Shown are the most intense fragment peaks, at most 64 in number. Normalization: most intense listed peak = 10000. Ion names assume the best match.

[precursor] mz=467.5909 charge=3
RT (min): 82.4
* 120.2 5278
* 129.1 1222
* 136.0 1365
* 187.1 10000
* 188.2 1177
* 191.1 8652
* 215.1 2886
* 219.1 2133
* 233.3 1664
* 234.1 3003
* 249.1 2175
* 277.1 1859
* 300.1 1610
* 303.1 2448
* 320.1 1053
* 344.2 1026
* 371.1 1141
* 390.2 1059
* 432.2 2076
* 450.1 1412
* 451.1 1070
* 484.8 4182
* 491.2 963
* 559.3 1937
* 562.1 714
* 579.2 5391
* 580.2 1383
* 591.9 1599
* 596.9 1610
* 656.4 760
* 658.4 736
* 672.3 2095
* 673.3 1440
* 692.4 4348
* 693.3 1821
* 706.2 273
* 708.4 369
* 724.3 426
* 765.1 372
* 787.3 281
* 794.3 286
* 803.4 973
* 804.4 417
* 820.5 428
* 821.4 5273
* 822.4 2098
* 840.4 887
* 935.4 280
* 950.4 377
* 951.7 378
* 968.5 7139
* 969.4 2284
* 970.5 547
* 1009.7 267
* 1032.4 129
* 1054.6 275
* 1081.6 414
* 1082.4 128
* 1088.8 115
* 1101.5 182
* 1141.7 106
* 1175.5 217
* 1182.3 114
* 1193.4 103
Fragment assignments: 191.1 = a2 | 968.5 = y7 | 579.2 = y4 | 120.2 = immonium F | 821.4 = y6 | 692.4 = y5 | 484.8 = y7++ | 303.1 = y2 | 219.1 = b2 | 432.2 = y3 | 693.3 = y5 M+1 | 591.9 = y9++ | 129.1 = y1-H2O | 320.1 = b3 | 656.4 = y10-H2O++ | 1081.6 = y8 | 950.4 = y7-H2O
Candidates, best first:
* AFTLFELFERK, near certain, 99%
PTMs: none
Chemical formula: C68H101N15O17
Error: +0.6 ppm
Explained intensity: 50%
Cleavages seen: 8 of 10
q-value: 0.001
Measured neutral mass: 1399.751 Da
Peptide ends: one end was not made by the enzyme

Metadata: Protease: trypsin. The peptide ions were fragmented by HCD; the mass spectrometer was Orbitrap Fusion. MS2 resolution: low (0.5 m/z tolerance).